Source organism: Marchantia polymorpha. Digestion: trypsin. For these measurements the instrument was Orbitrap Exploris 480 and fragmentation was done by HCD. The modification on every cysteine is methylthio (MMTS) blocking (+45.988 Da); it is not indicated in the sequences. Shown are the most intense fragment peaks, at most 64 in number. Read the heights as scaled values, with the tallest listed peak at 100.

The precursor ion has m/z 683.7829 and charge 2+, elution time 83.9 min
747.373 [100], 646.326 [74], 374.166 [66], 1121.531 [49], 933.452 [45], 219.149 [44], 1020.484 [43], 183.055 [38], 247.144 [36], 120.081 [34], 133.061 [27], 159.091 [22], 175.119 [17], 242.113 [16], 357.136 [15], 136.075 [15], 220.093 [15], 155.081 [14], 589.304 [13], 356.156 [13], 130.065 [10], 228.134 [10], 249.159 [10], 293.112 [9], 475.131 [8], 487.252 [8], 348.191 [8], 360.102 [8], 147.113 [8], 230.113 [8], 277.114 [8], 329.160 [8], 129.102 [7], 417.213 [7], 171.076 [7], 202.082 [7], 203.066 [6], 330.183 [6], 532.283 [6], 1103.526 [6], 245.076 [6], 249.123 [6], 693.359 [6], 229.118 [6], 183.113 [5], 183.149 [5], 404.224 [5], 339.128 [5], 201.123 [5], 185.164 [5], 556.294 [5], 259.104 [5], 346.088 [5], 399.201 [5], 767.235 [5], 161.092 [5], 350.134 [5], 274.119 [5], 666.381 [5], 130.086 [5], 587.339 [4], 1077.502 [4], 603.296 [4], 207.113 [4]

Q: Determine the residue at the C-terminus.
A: Asparagine [N].

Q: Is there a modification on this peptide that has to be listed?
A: No, none.

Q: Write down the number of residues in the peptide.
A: 12 amino acid residues.

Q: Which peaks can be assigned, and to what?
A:
* 374.166 = y4
* 133.061 = y1
* 242.113 = PGS internal
* 357.136 = y4-NH3
* 136.075 = imm(Y)
* 220.093 = y2
* 356.156 = y4-H2O
* 475.131 = DDDE internal
* 487.252 = y5
* 360.102 = DDE internal
* 277.114 = y3
* 202.082 = y2-H2O
* 203.066 = y2-NH3
* 229.118 = b2
* 201.123 = a2
* 259.104 = y3-H2O
* 346.088 = DDD internal

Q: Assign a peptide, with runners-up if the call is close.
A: LDDDEYELPGSN (near certain)

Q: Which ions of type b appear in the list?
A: b2.

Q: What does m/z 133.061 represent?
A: At m/z 133.061: y1, corresponding to the last residue (N), charge 1+.